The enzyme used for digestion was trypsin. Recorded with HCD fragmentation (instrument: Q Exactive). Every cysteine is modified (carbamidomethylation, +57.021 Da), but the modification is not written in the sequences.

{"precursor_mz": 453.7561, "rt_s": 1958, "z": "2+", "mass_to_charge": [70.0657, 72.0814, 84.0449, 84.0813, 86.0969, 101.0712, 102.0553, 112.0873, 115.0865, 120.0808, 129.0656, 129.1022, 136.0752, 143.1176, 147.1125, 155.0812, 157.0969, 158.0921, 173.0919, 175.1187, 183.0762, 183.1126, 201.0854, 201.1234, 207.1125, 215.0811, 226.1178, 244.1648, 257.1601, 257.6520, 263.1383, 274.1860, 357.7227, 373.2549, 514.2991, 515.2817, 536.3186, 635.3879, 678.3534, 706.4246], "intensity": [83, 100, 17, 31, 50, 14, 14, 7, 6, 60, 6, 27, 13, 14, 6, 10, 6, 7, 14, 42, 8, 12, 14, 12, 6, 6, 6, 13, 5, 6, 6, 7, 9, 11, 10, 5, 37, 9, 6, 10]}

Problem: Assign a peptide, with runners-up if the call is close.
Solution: EAAVYVVR [99%]

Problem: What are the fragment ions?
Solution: {"72.0814": "imm V", "175.1187": "y1", "536.3186": "y4", "84.0449": "imm E-H2O", "173.0919": "a2", "102.0553": "a1", "201.0854": "b2", "136.0752": "imm Y", "373.2549": "y3", "706.4246": "y6", "635.3879": "y5", "183.0762": "b2-H2O", "158.0921": "y1-NH3", "112.0873": "imm R-NH3", "274.1860": "y2", "263.1383": "int(VY)", "257.1601": "y2-NH3"}

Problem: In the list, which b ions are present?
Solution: b2.

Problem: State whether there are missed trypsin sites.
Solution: There are none.

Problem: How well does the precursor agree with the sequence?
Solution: Calc. m/z 453.7558, error +0.6 ppm.